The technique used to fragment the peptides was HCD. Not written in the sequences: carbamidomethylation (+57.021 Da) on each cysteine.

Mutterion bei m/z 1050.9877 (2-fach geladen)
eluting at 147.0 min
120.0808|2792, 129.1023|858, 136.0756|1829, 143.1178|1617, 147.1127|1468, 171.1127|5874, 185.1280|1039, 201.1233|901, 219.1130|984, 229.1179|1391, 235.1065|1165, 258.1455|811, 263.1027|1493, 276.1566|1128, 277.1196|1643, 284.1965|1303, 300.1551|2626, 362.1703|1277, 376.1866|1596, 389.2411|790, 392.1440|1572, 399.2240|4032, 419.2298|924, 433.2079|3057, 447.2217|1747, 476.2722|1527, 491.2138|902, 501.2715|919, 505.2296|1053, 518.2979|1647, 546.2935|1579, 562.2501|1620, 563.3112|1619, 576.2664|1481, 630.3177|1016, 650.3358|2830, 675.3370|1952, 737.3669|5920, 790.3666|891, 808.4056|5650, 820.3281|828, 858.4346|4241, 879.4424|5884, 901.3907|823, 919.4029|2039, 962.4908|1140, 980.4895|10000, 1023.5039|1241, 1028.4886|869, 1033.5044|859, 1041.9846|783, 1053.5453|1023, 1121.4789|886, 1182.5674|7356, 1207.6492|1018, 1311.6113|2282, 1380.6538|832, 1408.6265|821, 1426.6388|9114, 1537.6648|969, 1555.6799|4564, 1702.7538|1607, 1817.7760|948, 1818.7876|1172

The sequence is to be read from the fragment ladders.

The uncharged mass of the precursor at m/z 1050.9877 (2+) is 2099.961 Da.

y fragments, read from the C-terminus, starting with one water and one proton (19.018):
y1 147.1127: +128.0949 = K
y2 276.1566: +129.0439 = E
y3 389.2411: +113.0845 = L/I
y4 476.2722: +87.0311 = S
y6 650.3358: +174.0636 = perhaps S + S
y7 737.3669: +87.0311 = S
y8 808.4056: +71.0387 = A
y9 879.4424: +71.0368 = A
y10 980.4895: +101.0471 = T
y12 1182.5674: +202.0779 = a gap, perhaps A + M, or D + S, or T + T
y13 1311.6113: +129.0439 = E
y14 1426.6388: +115.0275 = perhaps D
y15 1555.6799: +129.0411 = E
y16 1702.7538: +147.0739 = F
y17 1817.7760: +115.0222 = D
Gap from the last y ion to MH+: 283.19 = a gap, not read here

b series read N-terminus first; origin at a proton (1.007):
b2 171.1127: +170.1054 = a gap, perhaps A + V, or G + L/I
b3 284.1965: +113.0838 = L/I
b4 399.2240: +115.0275 = D
b5 546.2935: +147.0695 = F
b6 675.3370: +129.0435 = E
b7 790.3666: +115.0296 = perhaps D
b8 919.4029: +129.0363 = E
b10 1121.4789: +202.0760 = a gap, perhaps A + M, or D + S, or T + T

Sequence with mass gaps: [170.1054 Da]LDFE[115.0296 Da]E[202.0760 Da]TAAS[174.0636 Da]SLEK. Mass does not tell L from I, so L stands for either.

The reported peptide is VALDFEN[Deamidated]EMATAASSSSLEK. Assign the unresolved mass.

Gap 170.1054 -> VA (170.106)
Gap 115.0296 -> N[Deamidated] (115.027)
Gap 202.0760 -> MA (202.078)
Gap 174.0636 -> SS (174.064)
Calculated mass 2099.957 Da; observed 2099.961 Da.

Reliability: 99%
Identified fragments: y10 (980.49) | y14 (1426.64) | y12 (1182.57) | y7 (737.37) | y9 (879.44) | b2 (171.11) | y8 (808.41) | y15 (1555.68) | b4 (399.22) | y6 (650.34) | immonium F (120.08) | internal ALD (300.16) | y13 (1311.61) | b8 (919.40) | b6 (675.34) | internal ALDF (447.22) | a5 (518.30) | internal FE (277.12) | a2 (143.12) | y16 (1702.75) | internal LDF (376.19) | b5 (546.29) | internal DFE (392.14) | y4 (476.27) | internal DF (263.10) | y1 (147.11) | internal LD (229.12) | b3 (284.20) | y17 M+1 (1818.79) | internal DF-CO (235.11) | y2 (276.16) | internal LDFE (505.23) | internal AL (185.13) | y15-H2O (1537.66) | y17 (1817.78) | internal SL (201.12) | b7 (790.37) | b10 (1121.48) | y1-H2O (129.10) | b8-H2O (901.39) | y14-H2O (1408.63) | y2-H2O (258.15) | y3 (389.24) | p-H2O(2+) (1041.98)